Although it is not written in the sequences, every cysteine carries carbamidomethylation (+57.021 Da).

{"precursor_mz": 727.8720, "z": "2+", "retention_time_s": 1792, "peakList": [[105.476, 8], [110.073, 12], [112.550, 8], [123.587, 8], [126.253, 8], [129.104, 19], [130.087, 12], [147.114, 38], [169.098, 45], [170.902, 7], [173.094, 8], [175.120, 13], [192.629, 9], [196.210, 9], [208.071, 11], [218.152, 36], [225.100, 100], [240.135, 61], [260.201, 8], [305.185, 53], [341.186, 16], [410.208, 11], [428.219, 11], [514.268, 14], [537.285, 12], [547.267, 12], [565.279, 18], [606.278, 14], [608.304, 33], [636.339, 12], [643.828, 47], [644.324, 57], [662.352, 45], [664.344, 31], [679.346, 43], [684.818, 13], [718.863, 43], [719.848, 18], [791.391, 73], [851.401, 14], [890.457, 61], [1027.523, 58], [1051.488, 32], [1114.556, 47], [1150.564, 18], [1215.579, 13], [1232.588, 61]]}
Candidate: PAATSHVEGSGGVSAK
Match confidence: 0.99
Not ruled out: none
Modified residues: none | Theoretical neutral mass: 1453.7161 Da | Bond coverage: 12 of 15 | Precursor neutral mass: 1453.729 Da | Residues the ladder does not order: G9-G12
Fragment assignments: 147.114: y1 +K, 218.152: y2 +A, 305.185: y3 +S, 662.352: y8, 791.391: y9 +E, 890.457: y10 +V, 1027.523: y11 +H, 514.268: y11++, 1114.556: y12 +S, 1215.579: y13 +T, 608.304: y13++, 643.828: y14++ +A, 679.346: y15++ +A, 169.098: b2 +PA, 240.135: b3 +A, 341.186: b4 +T, 428.219: b5 +S, 565.279: b6 +H, 664.344: b7 +V, 1051.488: b12, 1150.564: b13 +V, 129.104: y1-H2O, 130.087: y1-NH3, 410.208: b5-H2O, 547.267: b6-H2O, 537.285: a6, 718.863: parent-H2O++, 173.094: internal AT, 225.100: internal SH, 110.073: immonium H, 644.324: y14++ isotope

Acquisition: The biological material was derived from Homo sapiens. The sample: method: Q Exactive, LC-MS/MS. Enzyme used for proteolysis: trypsin. Fragmentation was carried out by HCD.